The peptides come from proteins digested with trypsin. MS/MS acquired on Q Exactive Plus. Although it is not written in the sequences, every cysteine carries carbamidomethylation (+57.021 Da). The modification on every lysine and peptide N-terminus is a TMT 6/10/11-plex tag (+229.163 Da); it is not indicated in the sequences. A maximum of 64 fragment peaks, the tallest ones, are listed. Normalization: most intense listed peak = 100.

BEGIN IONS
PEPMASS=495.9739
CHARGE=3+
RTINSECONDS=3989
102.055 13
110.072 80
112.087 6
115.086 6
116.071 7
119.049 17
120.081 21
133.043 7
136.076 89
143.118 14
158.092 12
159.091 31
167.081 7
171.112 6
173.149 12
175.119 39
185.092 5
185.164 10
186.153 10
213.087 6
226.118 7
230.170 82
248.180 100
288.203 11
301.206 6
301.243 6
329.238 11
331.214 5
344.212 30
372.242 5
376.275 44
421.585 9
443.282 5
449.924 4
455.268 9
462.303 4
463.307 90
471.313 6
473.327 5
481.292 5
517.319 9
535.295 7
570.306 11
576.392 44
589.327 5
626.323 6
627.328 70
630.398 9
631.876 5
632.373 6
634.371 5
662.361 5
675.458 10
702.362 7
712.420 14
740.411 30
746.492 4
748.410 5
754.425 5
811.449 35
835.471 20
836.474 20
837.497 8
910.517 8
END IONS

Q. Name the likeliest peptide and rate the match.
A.
1. NPEGIAVISK: 99%

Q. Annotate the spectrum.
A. 376.275 y1; 463.307 y2; 576.392 y3; 675.458 y4; 746.492 y5; 344.212 b1; 570.306 b3; 627.328 b4; 740.411 b5; 811.449 b6; 910.517 b7; 712.420 a5; 102.055 imm(E); 230.170 tag ion

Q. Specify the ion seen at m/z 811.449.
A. m/z 811.449 is labelled b6, which refers to the first 6 residues (NPEGIA), charge 1+.

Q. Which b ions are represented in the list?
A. b1, b3, b4, b5, b6 and b7.

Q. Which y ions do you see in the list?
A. y1, y2, y3, y4 and y5.